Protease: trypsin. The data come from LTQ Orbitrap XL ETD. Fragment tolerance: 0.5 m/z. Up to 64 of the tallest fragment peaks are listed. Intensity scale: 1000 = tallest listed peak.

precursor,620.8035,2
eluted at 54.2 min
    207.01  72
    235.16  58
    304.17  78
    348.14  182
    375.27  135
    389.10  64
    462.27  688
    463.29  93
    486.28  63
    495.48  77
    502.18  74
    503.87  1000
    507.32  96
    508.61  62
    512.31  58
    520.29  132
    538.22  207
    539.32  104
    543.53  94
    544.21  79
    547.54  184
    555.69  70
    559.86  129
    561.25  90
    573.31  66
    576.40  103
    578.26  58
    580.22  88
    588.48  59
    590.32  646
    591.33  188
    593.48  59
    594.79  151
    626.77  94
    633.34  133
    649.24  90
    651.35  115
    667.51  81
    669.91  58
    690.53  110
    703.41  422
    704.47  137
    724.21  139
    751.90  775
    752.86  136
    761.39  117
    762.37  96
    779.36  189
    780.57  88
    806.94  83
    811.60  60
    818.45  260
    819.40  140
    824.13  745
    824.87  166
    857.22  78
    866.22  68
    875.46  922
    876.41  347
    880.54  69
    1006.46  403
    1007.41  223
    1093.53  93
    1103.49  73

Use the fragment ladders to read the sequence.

Converting the precursor at m/z 620.8035 (2+) to neutral mass gives 1239.592 Da.

Here is the y series, read from the C-terminus and starting from water plus a proton (19.018):
y? 375.27: +356.25 = a stretch of undetermined residues
y? 462.27: +87.00 = S
y? 590.32: +128.05 = K/Q
y? 703.41: +113.09 = L/I
y? 818.45: +115.04 = D
y? 875.46: +57.01 = G
y? 1006.46: +131.00 = M
y? 1093.53: +87.07 = S
Last y -> MH+ (whole peptide): 147.07 = F

b ions: N-terminus first, starting mass one proton (1.007):
b2 235.16: +234.15 = a mass that would fit A + Y, or F + S, or H + P, or M(+15.99) + S
b? 538.22: +303.06 = a mass that would fit F + R, or M(+15.99) + R
b? 651.35: +113.13 = L/I
b? 779.36: +128.01 = K/Q

Putting the steps together: FSMGDL(K/Q)S<356.25>. This is not a full sequence. I and L are not distinguished.

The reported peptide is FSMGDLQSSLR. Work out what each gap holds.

SLR weighs 356.217, for the gap of 356.25.
Whole peptide: calculated 1239.592 Da, measured 1239.592.

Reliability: firm
Assignments:
- a(2), 207.01
- b(2), 235.16
- b(3)-H2O, 348.14
- y(3), 375.27
- y(4), 462.27
- y(4) iso1, 463.29
- y(9) 2+, 503.87
- b(5), 538.22
- y(10) 2+, 547.54
- y(5)-NH3, 573.31
- y(5), 590.32
- y(5) iso1, 591.33
- b(6)-H2O, 633.34
- b(6), 651.35
- y(6), 703.41
- y(6) iso1, 704.47
- b(7)-H2O, 761.39
- b(7), 779.36
- y(7), 818.45
- y(7) iso1, 819.40
- y(8), 875.46
- y(8) iso1, 876.41
- y(9), 1006.46
- y(9) iso1, 1007.41
- y(10), 1093.53